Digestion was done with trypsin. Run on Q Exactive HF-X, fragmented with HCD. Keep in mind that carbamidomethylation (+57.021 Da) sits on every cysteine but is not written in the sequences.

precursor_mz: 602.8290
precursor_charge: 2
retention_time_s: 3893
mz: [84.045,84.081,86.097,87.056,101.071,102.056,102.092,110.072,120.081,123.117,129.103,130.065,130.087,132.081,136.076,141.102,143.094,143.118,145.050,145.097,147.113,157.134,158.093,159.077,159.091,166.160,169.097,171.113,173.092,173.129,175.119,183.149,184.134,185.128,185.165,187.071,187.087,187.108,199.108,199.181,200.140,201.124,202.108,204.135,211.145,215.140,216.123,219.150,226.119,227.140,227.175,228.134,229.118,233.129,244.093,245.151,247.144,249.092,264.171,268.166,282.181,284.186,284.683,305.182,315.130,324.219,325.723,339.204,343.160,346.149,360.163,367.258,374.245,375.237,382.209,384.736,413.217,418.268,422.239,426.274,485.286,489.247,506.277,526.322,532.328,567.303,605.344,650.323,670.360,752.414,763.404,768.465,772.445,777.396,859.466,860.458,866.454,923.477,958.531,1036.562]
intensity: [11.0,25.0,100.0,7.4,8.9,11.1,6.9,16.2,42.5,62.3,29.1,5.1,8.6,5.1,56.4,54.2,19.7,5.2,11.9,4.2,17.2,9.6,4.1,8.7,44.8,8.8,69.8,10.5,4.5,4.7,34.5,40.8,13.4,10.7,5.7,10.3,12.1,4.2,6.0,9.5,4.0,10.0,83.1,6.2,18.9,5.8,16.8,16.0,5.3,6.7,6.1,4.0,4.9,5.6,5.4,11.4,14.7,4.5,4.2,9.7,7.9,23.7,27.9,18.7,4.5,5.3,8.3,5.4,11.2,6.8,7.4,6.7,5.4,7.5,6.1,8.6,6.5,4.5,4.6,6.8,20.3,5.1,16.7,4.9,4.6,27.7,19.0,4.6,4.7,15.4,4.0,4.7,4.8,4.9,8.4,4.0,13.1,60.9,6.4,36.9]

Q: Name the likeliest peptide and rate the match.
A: APLGNFVMTVR
Estimated probability: 99%

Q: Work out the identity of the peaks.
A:
m/z 175.119: y1
m/z 375.237: y3
m/z 506.277: y4
m/z 605.344: y5
m/z 752.414: y6
m/z 866.454: y7
m/z 923.477: y8
m/z 1036.562: y9
m/z 169.097: b2
m/z 282.181: b3
m/z 339.204: b4
m/z 158.093: y1-NH3
m/z 489.247: y4-NH3
m/z 264.171: b3-H2O
m/z 141.102: a2
m/z 268.166: int PLG
m/z 382.209: int PLGN
m/z 86.097: imm. L/I
m/z 87.056: imm. N
m/z 120.081: imm. F